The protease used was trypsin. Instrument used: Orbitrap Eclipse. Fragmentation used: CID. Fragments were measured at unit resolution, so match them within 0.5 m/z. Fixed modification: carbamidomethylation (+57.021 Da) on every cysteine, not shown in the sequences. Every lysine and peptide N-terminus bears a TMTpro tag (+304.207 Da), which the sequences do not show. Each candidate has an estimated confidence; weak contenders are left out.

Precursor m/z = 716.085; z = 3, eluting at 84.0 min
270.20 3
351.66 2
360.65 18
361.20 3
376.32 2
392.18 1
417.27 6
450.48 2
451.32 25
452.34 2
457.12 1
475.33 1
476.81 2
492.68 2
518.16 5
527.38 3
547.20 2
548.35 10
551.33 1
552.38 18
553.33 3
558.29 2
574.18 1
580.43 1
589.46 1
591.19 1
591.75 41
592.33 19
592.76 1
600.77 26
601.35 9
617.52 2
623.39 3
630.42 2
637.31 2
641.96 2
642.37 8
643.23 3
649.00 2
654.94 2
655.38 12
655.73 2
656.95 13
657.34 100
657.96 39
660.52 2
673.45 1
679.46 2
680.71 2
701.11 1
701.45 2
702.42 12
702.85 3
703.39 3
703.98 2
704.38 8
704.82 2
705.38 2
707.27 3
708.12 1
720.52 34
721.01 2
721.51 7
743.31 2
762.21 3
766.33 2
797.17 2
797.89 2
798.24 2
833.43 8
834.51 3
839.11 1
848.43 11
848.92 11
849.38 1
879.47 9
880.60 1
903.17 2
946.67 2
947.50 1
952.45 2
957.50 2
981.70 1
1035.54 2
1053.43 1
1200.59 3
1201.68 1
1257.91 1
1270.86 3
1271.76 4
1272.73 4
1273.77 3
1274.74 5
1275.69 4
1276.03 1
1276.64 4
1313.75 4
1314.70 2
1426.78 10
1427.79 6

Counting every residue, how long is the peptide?
15 amino acid residues.

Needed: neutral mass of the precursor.
Mass (neutral) 2145.233 Da, computed as (m/z − 1.00728) × 3.

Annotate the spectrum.
y1+ at 451.32, y2+ at 552.38, y3+ at 623.39, y4+ at 720.52, y4++ at 360.65, y5+ at 833.43, y5++ at 417.27, y6+ at 946.67, b1+ at 376.32, b3+ at 548.35, b5+ at 702.42, b7+ at 952.45, b8++ at 527.38, b9+ at 1200.59, b9++ at 600.77, b10+ at 1313.75, b10++ at 657.34, b11+ at 1426.78, b14++ at 848.92, b8-H2O+ at 1035.54, b9-H2O++ at 591.75, y1+ iso1 at 452.34, y2+ iso1 at 553.33, y5+ iso1 at 834.51, y6+ iso1 at 947.50, b9+ iso1 at 1201.68, b10+ iso1 at 1314.70

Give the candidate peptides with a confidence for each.
AATPGSYTFILPATK
Match confidence: 99%

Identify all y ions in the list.
y1, y2, y3, y4, y5 and y6.

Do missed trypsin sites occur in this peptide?
No missed cleavages.